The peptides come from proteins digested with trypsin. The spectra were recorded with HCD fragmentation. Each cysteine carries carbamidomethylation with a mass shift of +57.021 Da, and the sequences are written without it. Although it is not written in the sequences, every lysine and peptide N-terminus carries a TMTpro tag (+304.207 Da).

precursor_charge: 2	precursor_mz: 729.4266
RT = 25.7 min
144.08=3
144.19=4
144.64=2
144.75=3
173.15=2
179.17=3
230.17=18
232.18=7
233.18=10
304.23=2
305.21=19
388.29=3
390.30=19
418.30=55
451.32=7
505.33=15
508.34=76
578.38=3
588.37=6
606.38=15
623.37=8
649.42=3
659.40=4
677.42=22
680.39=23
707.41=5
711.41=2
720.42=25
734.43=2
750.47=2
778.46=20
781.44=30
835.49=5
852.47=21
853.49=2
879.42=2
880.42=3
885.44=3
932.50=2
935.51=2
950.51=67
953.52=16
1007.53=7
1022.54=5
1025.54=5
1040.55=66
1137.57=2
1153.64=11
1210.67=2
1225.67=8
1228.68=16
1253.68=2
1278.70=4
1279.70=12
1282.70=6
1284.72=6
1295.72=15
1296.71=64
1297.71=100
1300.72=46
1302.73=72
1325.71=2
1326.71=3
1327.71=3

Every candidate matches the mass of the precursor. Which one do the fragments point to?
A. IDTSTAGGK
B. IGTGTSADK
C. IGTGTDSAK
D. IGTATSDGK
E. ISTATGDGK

E, peptide ISTATGDGK.

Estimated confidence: 99%
Peaks accounted for:
y1 +K	451.32
y2 +G	508.34
y3 +D	623.37
y4 +G	680.39
y5 +T	781.44
y6 +A	852.47
y7 +T	953.52
y8 +S	1040.55
b1 +I	418.30
b2 +S	505.33
b3 +T	606.38
b4 +A	677.42
b5 +T	778.46
b6 +G	835.49
b7 +D	950.51
b8 +G	1007.53
y7-H2O	935.51
y8-H2O	1022.54
b3-H2O	588.37
b4-H2O	659.40
b7-H2O	932.50
a1	390.30
a3	578.38
a4	649.42
a5	750.47
precursor-H2O++	720.42
intact tag	305.21